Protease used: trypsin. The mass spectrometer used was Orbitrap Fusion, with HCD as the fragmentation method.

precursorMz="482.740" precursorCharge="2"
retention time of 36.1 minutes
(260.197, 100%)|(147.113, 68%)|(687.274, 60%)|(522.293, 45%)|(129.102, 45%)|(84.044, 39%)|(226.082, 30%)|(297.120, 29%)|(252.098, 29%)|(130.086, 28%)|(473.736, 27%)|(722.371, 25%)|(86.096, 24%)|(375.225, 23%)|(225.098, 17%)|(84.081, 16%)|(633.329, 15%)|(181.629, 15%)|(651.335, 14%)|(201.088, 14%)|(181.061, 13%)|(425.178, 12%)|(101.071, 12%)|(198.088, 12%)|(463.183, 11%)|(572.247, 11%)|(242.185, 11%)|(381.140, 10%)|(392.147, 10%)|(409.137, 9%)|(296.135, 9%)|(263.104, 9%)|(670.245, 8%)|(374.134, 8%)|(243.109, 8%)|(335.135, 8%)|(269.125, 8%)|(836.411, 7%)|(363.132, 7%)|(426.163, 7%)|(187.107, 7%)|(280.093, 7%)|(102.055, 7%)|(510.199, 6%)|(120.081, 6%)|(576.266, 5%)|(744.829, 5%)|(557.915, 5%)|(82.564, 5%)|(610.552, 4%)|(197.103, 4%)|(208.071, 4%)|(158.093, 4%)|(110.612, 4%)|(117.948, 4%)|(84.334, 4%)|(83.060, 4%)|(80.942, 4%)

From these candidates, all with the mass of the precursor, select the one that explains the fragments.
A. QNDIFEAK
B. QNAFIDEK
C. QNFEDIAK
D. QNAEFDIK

D, peptide QNAEFDIK.

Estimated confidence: 99%
Fragment assignments: 260.197 y2, 147.113 y1, 687.274 b6-H2O, 522.293 y4, 129.102 y1-H2O, 84.044 imm(E-H2O), 226.082 b2-NH3, 297.120 b3-NH3, 130.086 y1-NH3, 473.736 p-H2O²⁺, 722.371 y6, 86.096 imm(L/I), 375.225 y3, 225.098 b2-H2O, 84.081 imm(K-NH3), 633.329 y5-H2O, 651.335 y5, 201.088 internal AE, 425.178 b4-H2O, 101.071 a1, 463.183 internal AEFD, 572.247 b5-H2O, 242.185 y2-H2O, 392.147 internal EFD, 296.135 b3-H2O, 263.104 internal FD, 374.134 internal EFD-H2O, 243.109 b2, 836.411 y7, 426.163 b4-NH3, 102.055 imm(E), 120.081 imm(F)